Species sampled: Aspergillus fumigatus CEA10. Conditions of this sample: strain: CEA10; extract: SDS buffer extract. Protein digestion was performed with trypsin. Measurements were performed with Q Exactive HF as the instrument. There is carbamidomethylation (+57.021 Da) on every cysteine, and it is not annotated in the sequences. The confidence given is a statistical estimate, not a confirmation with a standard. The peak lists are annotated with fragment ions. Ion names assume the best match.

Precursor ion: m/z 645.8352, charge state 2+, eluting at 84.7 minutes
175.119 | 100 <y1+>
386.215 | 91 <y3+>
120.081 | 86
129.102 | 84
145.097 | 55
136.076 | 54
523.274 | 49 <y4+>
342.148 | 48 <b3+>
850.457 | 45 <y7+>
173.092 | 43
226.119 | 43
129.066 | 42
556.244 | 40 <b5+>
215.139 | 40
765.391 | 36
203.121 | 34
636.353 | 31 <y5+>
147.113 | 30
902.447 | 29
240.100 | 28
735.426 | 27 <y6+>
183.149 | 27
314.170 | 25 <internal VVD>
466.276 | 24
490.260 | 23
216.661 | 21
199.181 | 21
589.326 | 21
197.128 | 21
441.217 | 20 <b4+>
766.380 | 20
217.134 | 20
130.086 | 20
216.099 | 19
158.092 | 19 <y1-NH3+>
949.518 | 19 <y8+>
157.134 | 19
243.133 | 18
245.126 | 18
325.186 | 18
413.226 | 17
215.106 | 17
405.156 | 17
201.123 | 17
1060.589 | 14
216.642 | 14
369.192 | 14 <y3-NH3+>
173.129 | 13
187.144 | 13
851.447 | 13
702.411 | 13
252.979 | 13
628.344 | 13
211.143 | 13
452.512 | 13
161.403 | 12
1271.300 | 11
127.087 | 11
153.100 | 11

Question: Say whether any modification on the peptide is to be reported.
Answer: Yes: cyclisation to pyroglutamate on the N-terminus.

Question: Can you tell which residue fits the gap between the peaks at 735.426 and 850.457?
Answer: The residue matching the gap of 115.031 is aspartate (D), residue mass 115.027.

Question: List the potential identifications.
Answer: (-17.03)-QMVVDVLHPNR (confidence 99%)

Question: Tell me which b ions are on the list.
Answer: b3, b4 and b5.

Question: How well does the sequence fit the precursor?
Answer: Error in ppm: +0.6 (calculated m/z 645.8348).